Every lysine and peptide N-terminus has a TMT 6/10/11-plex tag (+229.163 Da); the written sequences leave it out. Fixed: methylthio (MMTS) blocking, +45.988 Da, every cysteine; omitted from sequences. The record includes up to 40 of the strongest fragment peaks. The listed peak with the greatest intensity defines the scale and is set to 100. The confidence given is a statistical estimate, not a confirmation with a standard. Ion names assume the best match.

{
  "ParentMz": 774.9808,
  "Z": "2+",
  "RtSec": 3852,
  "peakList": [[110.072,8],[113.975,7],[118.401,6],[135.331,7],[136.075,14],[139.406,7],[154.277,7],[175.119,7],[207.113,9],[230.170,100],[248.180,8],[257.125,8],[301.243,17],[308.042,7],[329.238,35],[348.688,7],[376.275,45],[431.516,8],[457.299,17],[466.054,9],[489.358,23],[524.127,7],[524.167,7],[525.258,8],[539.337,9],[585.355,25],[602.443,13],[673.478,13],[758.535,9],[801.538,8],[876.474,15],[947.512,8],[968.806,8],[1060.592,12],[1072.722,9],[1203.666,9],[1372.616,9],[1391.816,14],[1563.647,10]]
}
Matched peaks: 376.275 [y1+] | 489.358 [y2+] | 602.443 [y3+] | 673.478 [y4+] | 801.538 [y5+] | 329.238 [b1+] | 457.299 [b2+] | 585.355 [b3+] | 876.474 [b5+] | 947.512 [b6+] | 1060.592 [b7+] | 301.243 [a1+] | 257.125 [int. QQ] | 136.075 [Imm-Y] | 230.170 [whole tag]
Top hit: VQQYQALLK (99%)
PTMs: only the fixed ones; Calculated monoisotopic mass: 1547.9441 Da; Precursor mass error: +1.9 ppm; Backbone bonds with an ion: 8 of 8; Protein match: Uncharacterized protein (G1T1I5); Protein positions: 68-76; Organism: Oryctolagus cuniculus

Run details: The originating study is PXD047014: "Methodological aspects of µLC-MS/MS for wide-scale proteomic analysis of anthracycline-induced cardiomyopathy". Sample from Oryctolagus cuniculus. Cleaved with trypsin. Instrument: Q Exactive; fragmentation: HCD.